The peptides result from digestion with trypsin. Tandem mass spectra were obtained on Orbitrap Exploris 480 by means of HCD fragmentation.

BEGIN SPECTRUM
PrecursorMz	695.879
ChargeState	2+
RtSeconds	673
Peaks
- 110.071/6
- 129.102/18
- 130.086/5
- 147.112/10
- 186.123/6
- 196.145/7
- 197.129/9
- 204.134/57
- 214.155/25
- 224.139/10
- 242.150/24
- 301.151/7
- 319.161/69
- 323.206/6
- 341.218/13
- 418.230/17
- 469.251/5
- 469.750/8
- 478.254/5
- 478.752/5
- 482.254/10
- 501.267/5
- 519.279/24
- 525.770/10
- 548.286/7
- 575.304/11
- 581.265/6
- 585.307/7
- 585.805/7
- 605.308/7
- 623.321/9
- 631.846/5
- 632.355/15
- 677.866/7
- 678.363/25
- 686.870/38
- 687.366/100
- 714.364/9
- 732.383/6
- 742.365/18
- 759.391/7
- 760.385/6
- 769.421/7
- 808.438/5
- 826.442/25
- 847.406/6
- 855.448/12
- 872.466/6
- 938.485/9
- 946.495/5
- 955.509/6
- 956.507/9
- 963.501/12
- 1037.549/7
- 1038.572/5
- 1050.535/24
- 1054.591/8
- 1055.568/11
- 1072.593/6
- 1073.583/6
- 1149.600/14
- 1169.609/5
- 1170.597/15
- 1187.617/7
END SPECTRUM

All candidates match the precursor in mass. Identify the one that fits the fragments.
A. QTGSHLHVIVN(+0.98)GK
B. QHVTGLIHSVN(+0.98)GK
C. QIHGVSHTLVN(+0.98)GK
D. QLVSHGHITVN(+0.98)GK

Answer: D
Matched b and y ions: 7 for A, 7 for B, 15 for C and 21 for D.

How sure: 99%
Ion assignments:
110.07: imm. H
129.10: y1-H2O
130.09: y1-NH3
147.11: y1
186.12: y2-H2O
204.13: y2
214.16: a2
224.14: b2-H2O
242.15: b2
301.15: y3-H2O
319.16: y3
323.21: b3-H2O
341.22: b3
418.23: y4
478.25: b9-H2O++
478.75: b9-NH3++
482.25: y9++
501.27: y5-H2O
519.28: y5
525.77: y10++
548.29: b5-NH3
575.30: y11++
585.31: b11-H2O++
585.81: b11-H2O++ isotope
605.31: b6-NH3
631.85: y12++
632.36: y6
686.87: p-H2O++
687.37: p-NH3++
742.37: b7-NH3
759.39: b7
769.42: y7
808.44: y8-H2O
826.44: y8
855.45: b8-NH3
872.47: b8
955.51: b9-H2O
963.50: y9
1050.54: y10
1055.57: b10-NH3
1072.59: b10
1149.60: y11
1169.61: b11-H2O
1170.60: b11-NH3
1187.62: b11